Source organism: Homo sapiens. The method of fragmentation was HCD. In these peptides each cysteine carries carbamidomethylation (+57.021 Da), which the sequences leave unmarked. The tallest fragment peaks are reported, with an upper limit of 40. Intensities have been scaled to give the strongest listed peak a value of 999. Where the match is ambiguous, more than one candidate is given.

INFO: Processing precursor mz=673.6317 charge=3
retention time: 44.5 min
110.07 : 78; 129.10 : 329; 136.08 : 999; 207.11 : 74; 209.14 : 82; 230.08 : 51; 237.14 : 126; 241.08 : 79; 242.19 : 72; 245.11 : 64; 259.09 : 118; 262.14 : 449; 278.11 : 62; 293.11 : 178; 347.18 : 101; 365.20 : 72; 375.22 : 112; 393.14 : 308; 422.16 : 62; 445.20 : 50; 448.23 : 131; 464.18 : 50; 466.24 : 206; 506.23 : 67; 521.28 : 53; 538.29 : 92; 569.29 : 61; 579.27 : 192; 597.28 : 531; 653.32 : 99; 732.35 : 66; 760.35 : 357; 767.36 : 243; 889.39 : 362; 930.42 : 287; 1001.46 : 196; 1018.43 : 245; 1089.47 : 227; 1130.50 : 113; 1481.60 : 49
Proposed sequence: HVQTMYEEAYNDYLKD - 99%
Mods: none
Elemental formula: C89H127N21O31S
Theoretical neutral mass: 2017.8728 Da
Precursor error: +0.3 ppm
Taxon: Homo sapiens
Precursor neutral mass: 2017.873 Da
Fragment annotation:
110.07 : 78 Imm-H; 129.10 : 329 none; 136.08 : 999 Imm-Y; 207.11 : 74 none; 209.14 : 82 a2; 230.08 : 51 internal-ND; 237.14 : 126 b2; 241.08 : 79 internal-EE-H2O; 242.19 : 72 internal-LK; 245.11 : 64 y2-NH3; 259.09 : 118 internal-EE; 262.14 : 449 y2; 278.11 : 62 internal-YN; 293.11 : 178 internal-YE; 347.18 : 101 b3-H2O; 365.20 : 72 b3; 375.22 : 112 y3; 393.14 : 308 internal-YND; 422.16 : 62 internal-YEE; 445.20 : 50 b7++; 448.23 : 131 b4-H2O; 464.18 : 50 internal-AYND; 466.24 : 206 b4; 506.23 : 67 internal-NDYL; 521.28 : 53 none; 538.29 : 92 y4; 569.29 : 61 a5; 579.27 : 192 b5-H2O; 597.28 : 531 b5; 653.32 : 99 y5; 732.35 : 66 a6; 760.35 : 357 b6; 767.36 : 243 y6; 889.39 : 362 b7; 930.42 : 287 y7; 1001.46 : 196 y8; 1018.43 : 245 b8; 1089.47 : 227 b9; 1130.50 : 113 y9; 1481.60 : 49 b12